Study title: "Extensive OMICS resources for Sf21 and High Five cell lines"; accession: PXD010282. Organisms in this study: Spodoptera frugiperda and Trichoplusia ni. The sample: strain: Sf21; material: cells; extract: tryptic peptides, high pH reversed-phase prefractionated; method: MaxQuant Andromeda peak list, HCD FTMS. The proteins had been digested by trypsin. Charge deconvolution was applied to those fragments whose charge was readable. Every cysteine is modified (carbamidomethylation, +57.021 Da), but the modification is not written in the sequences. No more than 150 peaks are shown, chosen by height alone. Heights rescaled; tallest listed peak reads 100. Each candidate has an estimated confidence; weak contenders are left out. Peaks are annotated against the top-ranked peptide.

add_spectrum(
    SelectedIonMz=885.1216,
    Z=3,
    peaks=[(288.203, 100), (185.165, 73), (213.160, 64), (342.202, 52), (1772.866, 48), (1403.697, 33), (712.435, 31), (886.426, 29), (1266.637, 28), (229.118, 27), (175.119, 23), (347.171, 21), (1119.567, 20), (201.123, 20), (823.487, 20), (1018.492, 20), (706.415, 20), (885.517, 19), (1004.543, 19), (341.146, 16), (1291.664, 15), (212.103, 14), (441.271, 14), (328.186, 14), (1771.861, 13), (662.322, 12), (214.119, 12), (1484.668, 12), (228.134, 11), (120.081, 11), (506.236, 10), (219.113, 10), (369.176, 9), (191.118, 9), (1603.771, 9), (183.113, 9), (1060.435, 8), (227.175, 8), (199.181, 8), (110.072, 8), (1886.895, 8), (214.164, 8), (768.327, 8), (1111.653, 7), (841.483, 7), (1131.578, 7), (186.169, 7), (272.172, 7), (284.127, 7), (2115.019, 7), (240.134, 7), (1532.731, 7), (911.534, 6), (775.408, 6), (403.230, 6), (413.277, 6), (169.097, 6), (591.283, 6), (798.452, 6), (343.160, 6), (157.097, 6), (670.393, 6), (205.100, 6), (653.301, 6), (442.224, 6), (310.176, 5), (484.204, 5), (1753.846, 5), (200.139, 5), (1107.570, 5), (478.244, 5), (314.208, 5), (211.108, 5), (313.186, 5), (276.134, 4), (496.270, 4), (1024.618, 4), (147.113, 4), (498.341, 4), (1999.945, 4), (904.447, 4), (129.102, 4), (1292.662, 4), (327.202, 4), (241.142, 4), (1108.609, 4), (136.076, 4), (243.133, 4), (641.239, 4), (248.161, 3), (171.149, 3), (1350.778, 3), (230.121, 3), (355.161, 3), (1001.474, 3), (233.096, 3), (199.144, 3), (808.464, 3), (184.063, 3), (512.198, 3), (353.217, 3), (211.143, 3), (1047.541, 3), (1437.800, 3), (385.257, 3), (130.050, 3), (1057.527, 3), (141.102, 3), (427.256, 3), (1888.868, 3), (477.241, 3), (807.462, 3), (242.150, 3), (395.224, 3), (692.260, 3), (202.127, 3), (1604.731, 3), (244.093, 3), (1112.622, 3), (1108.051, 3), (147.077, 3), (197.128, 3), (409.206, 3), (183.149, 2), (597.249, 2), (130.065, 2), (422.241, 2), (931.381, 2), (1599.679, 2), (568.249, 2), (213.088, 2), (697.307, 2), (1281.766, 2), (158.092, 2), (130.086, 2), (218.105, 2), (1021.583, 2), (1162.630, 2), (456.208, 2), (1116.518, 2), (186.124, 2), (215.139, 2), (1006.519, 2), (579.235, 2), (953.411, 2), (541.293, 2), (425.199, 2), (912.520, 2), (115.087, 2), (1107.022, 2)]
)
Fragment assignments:
  175.119 y1 +R
  288.203 y2 +I
  403.230 y3 +D
  712.435 y6 +PLV
  841.483 y7 +E
  1004.543 y8 +Y
  1119.567 y9 +D
  1266.637 y10 +F
  1403.697 y11 +H
  1532.731 y12 +E
  1603.771 y13 +A
  1771.861 y15 +PA
  1886.895 y16 +D
  213.160 b2 +IV
  342.202 b3 +E
  441.271 b4 +V
  158.092 y1-NH3
  1753.846 y15-H2O
  185.165 a2
  314.208 a3
  413.277 a4
  141.102 PA-CO internal
  169.097 PA internal
  171.149 VV-CO internal
  183.149 PL-CO internal
  186.124 VN-CO internal
  199.144 VV internal
  200.139 NL-CO internal
  201.123 VE-CO internal
  211.108 VE-H2O internal
  211.143 PL internal
  213.088 DP internal
  214.119 VN internal
  228.134 NL internal
  229.118 VE internal
  240.134 PAA internal
  310.176 VEV-H2O internal
  313.186 VVN internal
  327.202 VNL internal
  328.186 VEV internal
  343.160 NLD internal
  355.161 DPAA internal
  369.176 PAAE internal
  427.256 VEVV internal
  506.236 PAAEH internal
  653.301 PAAEHF internal
  110.072 imm. H
  120.081 imm. F
  136.076 imm. Y
  186.169 a2 iso1
  202.127 VE-CO internal iso1
  214.164 b2 iso1
  230.121 VE internal iso1
Best candidate: IVEVVNLDPAAEHFDYEPLVDIR (99%)
Modified residues: none | Share of listed intensity explained: 56% | Bonds covered: 16 of 22 | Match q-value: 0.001 | Measured neutral mass: 2652.343 Da | Residues the ladder does not order: I1-V2, V5-L7, P9-A10, P18-V20